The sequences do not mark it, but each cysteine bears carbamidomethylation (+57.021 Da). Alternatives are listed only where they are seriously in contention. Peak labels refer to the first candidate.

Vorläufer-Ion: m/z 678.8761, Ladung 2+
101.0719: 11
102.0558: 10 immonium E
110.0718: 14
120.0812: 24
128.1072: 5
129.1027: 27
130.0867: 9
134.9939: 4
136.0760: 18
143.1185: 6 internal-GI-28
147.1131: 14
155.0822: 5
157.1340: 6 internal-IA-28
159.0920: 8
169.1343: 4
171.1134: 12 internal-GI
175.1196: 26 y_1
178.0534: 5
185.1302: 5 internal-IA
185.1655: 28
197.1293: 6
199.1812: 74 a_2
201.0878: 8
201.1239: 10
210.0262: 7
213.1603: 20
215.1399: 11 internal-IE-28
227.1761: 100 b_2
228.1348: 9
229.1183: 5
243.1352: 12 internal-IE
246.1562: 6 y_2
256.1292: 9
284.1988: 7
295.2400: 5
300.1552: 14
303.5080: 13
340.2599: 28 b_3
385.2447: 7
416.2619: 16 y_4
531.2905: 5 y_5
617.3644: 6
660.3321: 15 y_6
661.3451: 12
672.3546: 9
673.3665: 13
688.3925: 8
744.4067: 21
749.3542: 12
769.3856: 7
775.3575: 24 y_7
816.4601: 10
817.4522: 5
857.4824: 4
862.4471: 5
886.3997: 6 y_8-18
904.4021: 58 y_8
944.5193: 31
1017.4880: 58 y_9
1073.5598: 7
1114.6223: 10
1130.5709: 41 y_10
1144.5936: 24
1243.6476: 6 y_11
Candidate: ILIIEDEDGIAR
Confidence in the match: 0.99
Modifications: none
Molecular formula: C59H101N15O21
Monoisotopic mass: 1355.7296 Da
Error: +5.9 ppm
Protein match: Response regulator transcription factor (KB449_11735, A0ABT6TH52)
Measured neutral mass: 1355.738 Da
Order not shown by the fragments: G9-I10

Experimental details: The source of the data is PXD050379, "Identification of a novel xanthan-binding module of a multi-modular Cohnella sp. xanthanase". The sample comes from Cohnella sp. Sample details: strain: 56 VKM B-36720; genome: JAZDQE000000000; material: culture supernatant (secretome); extract: in-gel tryptic digest. For digestion, trypsin was used. Acquisition: HCD on Q Exactive HF.